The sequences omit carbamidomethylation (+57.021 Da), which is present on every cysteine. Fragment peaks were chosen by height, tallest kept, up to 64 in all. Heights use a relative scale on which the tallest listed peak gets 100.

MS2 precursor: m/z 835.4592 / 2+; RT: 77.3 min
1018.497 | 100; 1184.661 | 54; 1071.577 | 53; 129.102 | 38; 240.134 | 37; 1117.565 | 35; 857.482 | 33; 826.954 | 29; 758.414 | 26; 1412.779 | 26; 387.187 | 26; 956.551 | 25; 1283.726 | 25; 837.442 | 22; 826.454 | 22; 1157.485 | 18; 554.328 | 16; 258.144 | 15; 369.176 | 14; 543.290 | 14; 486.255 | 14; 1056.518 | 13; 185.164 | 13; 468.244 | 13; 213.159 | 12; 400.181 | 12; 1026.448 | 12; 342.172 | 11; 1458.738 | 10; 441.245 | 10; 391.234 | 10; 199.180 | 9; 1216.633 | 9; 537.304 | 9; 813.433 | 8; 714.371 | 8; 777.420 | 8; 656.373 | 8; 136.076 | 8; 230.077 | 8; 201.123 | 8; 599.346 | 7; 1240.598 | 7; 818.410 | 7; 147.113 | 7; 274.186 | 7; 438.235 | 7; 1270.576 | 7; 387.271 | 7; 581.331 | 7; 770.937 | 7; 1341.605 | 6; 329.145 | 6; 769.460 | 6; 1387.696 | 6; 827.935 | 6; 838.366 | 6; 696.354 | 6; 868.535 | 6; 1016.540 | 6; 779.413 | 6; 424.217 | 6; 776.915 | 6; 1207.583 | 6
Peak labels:
1184.661: y10
1071.577: y9
240.134: b2-H2O
857.482: y7
826.954: precursor-H2O(2+) iso1
758.414: y6
1412.779: y12
387.187: b3
956.551: y8
1283.726: y11
826.454: precursor-H2O(2+)
258.144: b2
369.176: b3-H2O
486.255: b4
185.164: int VL-CO
468.244: b4-H2O
213.159: int VL
441.245: int VVNQ
813.433: b7
714.371: b6
777.420: b13(2+) iso1
274.186: y2
387.271: y3
581.331: b5-H2O
770.937: y13(2+)
696.354: b6-H2O
776.915: b13(2+)
First choice: EKEVLDVVNQELRV
Reliability: 0.99
Modifications: none; Calculated monoisotopic mass: 1668.9046 Da; Matched intensity: 52%; Cleavages seen: 11 of 13; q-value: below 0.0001; Stretches of unproven order: N9-E11
Further peaks fit a co-eluting peptide: DGGVAIMSTGFGEGESR, charge 2, m/z 835.38; its peaks: b3 230.077, b4 329.145, b5 400.181, y8 838.366, y10 1026.448, y11 1157.485, y12 1270.576, y13 1341.605

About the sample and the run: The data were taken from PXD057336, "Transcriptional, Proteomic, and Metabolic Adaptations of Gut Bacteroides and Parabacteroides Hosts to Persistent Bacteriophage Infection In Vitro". Enzyme: trypsin. Mass spectrometer Orbitrap Exploris 480, fragmentation HCD.